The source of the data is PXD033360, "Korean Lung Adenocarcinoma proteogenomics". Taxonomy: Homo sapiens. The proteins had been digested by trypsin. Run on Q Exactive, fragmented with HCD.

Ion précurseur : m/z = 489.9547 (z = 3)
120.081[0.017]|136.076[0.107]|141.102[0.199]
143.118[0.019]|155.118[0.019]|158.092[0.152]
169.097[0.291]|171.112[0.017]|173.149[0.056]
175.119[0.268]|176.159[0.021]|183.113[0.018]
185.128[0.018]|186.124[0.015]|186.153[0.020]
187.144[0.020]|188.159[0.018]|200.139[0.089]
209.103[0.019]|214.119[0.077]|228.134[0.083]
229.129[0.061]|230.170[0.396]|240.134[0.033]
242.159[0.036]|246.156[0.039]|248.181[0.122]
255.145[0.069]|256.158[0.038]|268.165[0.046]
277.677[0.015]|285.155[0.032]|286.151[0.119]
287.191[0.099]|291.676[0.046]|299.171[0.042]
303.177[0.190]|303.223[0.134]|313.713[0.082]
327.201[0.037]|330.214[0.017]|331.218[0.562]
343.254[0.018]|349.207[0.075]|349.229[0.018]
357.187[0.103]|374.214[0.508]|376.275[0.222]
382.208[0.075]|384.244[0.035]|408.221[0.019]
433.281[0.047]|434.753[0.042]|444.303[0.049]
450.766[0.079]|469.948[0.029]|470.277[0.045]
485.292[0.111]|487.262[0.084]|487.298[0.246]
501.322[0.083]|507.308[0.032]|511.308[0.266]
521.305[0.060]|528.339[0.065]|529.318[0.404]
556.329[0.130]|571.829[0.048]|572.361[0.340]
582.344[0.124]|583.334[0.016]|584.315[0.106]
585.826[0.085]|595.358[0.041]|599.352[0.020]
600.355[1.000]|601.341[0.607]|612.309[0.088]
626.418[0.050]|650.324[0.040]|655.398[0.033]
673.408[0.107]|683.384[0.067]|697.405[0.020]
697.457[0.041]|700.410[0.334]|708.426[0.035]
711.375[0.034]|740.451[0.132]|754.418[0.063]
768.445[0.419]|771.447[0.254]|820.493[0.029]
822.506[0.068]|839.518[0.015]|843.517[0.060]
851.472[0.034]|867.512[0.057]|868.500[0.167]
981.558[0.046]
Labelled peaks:
- 175.119: y(1) +R
- 246.156: y(2) +A
- 303.177: y(3) +G
- 374.214: y(4) +A
- 487.298: y(5) +L
- 601.341: y(6) +N
- 700.410: y(7) +V
- 771.447: y(8) +A
- 868.500: y(9) +P
- 434.753: y(9)^2
- 331.218: b(1) +[TMT6plex]-T
- 529.318: b(3) +PT
- 600.355: b(4) +A
- 697.405: b(5) +P
- 768.445: b(6) +A
- 867.512: b(7) +V
- 981.558: b(8) +N
- 158.092: y(1)-NH3
- 229.129: y(2)-NH3
- 286.151: y(3)-NH3
- 357.187: y(4)-NH3
- 584.315: y(6)-NH3
- 683.384: y(7)-NH3
- 754.418: y(8)-NH3
- 851.472: y(9)-NH3
- 511.308: b(3)-H2O
- 582.344: b(4)-H2O
- 303.223: a(1)
- 501.322: a(3)
- 572.361: a(4)
- 740.451: a(6)
- 839.518: a(7)
- 141.102: internal-AP-CO
- 143.118: internal-AV-CO
- 169.097: internal-AP
- 171.112: internal-AV
- 185.128: internal-LA
- 186.124: internal-VN-CO
- 200.139: internal-NL-CO
- 214.119: internal-VN
- 228.134: internal-NL
- 240.134: internal-APA
- 268.165: internal-PAV
- 285.155: internal-AVN
- 299.171: internal-NLA
- 327.201: internal-VNL
- 382.208: internal-PAVN
- 230.170: whole tag
Sequence: [TMT6plex]-TPTAPAVNLAGAR
Estimated confidence: secure, 99%
Formula: C61[13C]4H111N18[15N]O19 | Theoretical neutral mass: 1466.8408 Da | Intensity explained: 75% | Bonds covered: 11 of 12 | Measured neutral mass: 1466.842 Da | Order not shown by the fragments: P2-T3